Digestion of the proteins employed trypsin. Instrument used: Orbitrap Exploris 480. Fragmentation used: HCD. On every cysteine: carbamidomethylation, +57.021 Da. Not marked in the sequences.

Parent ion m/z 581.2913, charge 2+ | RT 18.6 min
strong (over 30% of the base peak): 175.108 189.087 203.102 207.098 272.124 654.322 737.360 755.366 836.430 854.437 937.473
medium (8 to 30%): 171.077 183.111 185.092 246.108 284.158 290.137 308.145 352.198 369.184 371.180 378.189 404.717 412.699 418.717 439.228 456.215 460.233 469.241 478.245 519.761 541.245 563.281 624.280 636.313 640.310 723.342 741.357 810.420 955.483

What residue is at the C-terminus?
Serine, i.e. S.

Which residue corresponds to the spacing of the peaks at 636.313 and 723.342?
A residue mass of 87.032, that of serine (S), matches the observed gap of 87.029.

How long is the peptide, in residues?
The peptide is 11 residues long.

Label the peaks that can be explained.
207.098: y2 +TS
308.145: y3 +T
636.313: y6 +QTV
723.342: y7 +S
352.198: b3 +ITH
439.228: b4 +S
654.322: b6 +SQ
755.366: b7 +T
378.189: b7^2
854.437: b8 +V
955.483: b9 +T
478.245: b9^2
189.087: y2-H2O
290.137: y3-H2O
737.360: b7-H2O
369.184: b7-H2O^2
836.430: b8-H2O
418.717: b8-H2O^2
937.473: b9-H2O
469.241: b9-H2O^2
519.761: b10-H2O^2
175.108: internal TT-CO
185.092: internal TT-H2O
203.102: internal TT

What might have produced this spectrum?
ITHSSQTVTTS - 99%